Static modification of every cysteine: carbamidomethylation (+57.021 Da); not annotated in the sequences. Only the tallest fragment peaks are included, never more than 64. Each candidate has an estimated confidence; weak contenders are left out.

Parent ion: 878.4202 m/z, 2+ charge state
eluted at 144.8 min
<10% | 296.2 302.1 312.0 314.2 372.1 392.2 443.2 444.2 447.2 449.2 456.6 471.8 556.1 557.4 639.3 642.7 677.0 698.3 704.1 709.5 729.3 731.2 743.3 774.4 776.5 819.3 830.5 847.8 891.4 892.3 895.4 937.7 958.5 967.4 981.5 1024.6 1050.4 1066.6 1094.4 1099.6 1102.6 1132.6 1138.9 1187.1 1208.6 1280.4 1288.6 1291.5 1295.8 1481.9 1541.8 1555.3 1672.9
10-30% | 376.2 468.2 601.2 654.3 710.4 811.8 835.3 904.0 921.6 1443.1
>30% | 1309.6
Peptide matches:
* VEFAPDCLDAAVYASK, highly likely, 90%
Calculated mass: 1754.8185 Da
Precursor mass error: +4.2 ppm
Intensity explained: 30%
Measured neutral mass: 1754.826 Da
Fragment matches:
- b3, 376.2
- b4, 447.2
- y4, 468.2
- y7, 709.5
- b7, 819.3
- b12, 1288.6
- y12-H2O, 1291.5
- y12, 1309.6

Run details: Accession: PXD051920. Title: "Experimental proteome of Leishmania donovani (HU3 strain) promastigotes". The sample is from Leishmania donovani. Recorded for this sample: strain: HU3; material: promastigote cells; time: mid-logarithmic growth phase; medium: RPMI with 10% fetal bovine serum and hemin. Digestion enzyme: trypsin. These spectra were measured on LTQ Orbitrap Velos. The fragment scans are low resolution (about ±0.5 m/z).